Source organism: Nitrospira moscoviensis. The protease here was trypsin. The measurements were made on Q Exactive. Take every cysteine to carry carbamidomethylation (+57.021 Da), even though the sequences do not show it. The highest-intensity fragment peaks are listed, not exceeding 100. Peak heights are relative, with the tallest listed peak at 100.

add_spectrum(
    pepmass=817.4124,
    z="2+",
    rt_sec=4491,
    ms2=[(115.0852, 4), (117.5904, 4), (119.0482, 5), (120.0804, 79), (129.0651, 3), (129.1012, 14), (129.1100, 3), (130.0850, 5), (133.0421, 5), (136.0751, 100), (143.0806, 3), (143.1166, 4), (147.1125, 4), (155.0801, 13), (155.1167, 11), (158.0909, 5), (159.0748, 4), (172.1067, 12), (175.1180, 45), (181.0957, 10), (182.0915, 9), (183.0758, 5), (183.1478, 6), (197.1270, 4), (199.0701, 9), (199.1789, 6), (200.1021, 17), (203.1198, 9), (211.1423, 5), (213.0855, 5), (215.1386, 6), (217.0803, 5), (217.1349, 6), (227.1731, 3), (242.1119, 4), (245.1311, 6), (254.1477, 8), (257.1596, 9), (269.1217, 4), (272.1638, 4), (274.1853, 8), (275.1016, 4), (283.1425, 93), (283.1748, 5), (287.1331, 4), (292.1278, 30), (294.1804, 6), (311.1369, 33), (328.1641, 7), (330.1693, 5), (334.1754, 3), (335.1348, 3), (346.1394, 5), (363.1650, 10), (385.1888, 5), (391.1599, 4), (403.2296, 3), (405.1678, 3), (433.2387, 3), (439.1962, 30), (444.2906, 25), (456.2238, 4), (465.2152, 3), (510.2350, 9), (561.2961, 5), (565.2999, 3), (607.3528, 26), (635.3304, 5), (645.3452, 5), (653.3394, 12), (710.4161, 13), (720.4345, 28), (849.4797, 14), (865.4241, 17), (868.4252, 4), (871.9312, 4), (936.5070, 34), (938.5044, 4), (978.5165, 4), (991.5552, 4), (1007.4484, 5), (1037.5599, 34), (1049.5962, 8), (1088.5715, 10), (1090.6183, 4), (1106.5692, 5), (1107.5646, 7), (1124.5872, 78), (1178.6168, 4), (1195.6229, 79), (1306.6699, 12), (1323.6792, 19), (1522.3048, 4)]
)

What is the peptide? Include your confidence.
FYQASTSELYGLVR (prob. 0.99)

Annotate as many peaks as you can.
y1	175.1180
y2	274.1853
y4	444.2906
y5	607.3528
y6	720.4345
y7	849.4797
y8	936.5070
y9	1037.5599
y10	1124.5872
y11	1195.6229
y12	1323.6792
b2	311.1369
b3	439.1962
b4	510.2350
y1-NH3	158.0909
y2-NH3	257.1596
y10-H2O	1106.5692
y10-NH3	1107.5646
y12-H2O^2	653.3394
a2	283.1425
int. AS	159.0748
int. QA-CO	172.1067
int. SE-H2O	199.0701
int. QA	200.1021
int. SE	217.0803
int. QAS-H2O	269.1217
int. QAS	287.1331
int. YQ	292.1278
int. LYG	334.1754
int. YQA	363.1650
int. YGLV	433.2387
imm F	120.0804
imm Y	136.0751

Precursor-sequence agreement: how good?
Theory gives m/z 817.4147; the error is then -2.8 ppm.

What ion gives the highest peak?
The peak at m/z 136.0751 is assigned to imm Y, which represents the immonium ion of tyrosine.

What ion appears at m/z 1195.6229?
Peak at m/z 1195.6229, assigned y11: the last 11 residues (ASTSELYGLVR), charge 1+.